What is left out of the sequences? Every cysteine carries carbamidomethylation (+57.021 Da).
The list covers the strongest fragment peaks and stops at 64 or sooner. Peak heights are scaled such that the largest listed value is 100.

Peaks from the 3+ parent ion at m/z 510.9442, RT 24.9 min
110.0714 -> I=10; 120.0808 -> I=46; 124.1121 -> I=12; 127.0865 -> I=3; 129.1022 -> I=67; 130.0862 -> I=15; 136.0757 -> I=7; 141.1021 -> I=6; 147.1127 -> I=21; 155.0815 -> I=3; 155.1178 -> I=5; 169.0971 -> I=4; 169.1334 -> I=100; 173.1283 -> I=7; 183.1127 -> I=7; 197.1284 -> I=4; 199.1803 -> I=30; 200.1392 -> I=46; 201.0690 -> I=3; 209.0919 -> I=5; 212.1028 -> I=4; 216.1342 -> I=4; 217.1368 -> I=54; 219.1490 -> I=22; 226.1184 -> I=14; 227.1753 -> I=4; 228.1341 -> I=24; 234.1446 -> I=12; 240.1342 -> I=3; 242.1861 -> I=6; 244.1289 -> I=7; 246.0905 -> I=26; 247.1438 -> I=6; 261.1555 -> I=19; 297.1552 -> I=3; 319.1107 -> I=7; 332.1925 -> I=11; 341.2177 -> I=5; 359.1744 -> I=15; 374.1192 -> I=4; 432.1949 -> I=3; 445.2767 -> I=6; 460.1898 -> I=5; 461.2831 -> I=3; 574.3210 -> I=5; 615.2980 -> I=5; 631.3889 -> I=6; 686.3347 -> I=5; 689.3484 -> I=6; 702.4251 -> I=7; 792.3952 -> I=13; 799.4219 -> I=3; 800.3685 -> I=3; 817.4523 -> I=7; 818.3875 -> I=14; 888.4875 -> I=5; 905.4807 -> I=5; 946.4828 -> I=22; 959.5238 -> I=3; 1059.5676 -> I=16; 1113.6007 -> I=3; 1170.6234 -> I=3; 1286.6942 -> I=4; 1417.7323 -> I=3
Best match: LMNIIKEDELANK (prob. 99%)
Elemental formula: C66H115N17O22S | Error: -1.0 ppm | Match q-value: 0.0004 | Neutral mass: 1529.811 Da | Stretches of unproven order: none
Peak labels: 129.1022 [y1-H2O], 130.0862 [y1-NH3], 147.1127 [y1], 217.1368 [a2], 244.1289 [y2-NH3], 261.1555 [y2], 332.1925 [y3], 341.2177 [NII internal], 359.1744 [b3], 374.1192 [EDE internal], 445.2767 [y4], 574.3210 [y5], 689.3484 [y6], 818.3875 [y7], 946.4828 [y8], 1059.5676 [y9], 1286.6942 [y11], 1417.7323 [y12]

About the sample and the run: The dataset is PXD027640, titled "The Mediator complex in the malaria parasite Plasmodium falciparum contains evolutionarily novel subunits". Biological source: Plasmodium falciparum 3D7. Conditions of this sample: strain: 3D7; genotype: PfMed31 HA-tagged; treatment: bait: PfMed31-HA. Protein digestion was performed with trypsin. Data acquired on Q Exactive.